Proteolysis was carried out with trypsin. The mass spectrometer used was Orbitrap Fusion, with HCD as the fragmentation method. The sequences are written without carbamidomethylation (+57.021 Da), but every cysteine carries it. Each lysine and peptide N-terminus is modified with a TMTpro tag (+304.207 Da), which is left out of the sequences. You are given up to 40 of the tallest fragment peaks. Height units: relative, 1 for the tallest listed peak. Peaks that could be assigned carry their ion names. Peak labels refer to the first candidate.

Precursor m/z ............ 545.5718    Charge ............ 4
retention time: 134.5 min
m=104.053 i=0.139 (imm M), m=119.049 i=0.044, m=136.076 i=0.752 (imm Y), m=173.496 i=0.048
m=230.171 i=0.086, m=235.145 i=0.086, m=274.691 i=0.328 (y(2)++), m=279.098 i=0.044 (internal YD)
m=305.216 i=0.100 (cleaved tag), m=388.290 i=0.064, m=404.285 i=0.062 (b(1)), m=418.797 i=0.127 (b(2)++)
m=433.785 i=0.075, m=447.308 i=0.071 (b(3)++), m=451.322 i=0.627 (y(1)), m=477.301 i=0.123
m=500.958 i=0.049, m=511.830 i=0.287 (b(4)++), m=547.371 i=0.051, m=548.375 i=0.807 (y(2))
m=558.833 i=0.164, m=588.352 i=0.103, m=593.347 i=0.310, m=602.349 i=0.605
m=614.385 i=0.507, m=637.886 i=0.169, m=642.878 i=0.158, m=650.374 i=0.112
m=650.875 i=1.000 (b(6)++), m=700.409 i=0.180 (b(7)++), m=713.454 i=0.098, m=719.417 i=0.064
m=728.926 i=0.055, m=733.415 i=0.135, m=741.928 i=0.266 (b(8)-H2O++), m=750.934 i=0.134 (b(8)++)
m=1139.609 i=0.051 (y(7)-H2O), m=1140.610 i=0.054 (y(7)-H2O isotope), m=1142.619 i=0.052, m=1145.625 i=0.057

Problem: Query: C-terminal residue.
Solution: Residue: lysine (K).

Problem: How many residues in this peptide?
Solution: Length: 11 residues.

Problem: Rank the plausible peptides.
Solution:
1) VKGEYDVTMPK | almost certain